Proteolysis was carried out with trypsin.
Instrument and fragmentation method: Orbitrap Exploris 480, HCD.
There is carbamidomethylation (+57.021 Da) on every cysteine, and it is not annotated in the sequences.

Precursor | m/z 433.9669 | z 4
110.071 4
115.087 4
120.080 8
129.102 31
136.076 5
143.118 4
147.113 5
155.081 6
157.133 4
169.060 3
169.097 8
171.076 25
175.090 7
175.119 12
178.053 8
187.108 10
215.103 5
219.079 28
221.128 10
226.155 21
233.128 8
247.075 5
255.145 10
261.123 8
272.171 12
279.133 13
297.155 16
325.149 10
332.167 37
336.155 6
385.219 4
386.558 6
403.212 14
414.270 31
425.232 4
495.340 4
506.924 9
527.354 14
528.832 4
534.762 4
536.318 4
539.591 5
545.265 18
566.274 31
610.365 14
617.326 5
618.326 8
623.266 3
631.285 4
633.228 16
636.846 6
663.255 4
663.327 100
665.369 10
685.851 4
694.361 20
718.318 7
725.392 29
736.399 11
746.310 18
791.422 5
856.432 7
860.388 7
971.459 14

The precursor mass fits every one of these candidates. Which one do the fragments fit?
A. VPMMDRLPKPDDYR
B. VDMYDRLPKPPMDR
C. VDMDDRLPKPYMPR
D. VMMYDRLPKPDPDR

The answer is C. Looking at matched b and y ions, we get 2 for A, 5 for B, 13 for C and 2 for D.

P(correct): 99%
Annotated peaks: imm. Y (136.076); y1 (175.119); a2 (187.108); b2 (215.103); y2-NH3 (255.145); y2 (272.171); y5++ (332.167); DRL internal (385.219); y9+++ (386.558); y3 (403.212); RLPK internal (495.340); y12+++ (506.924); y13+++ (545.265); y4 (566.274); y10++ (636.846); y5 (663.327); y11-NH3++ (685.851); y11++ (694.361); y6 (791.422)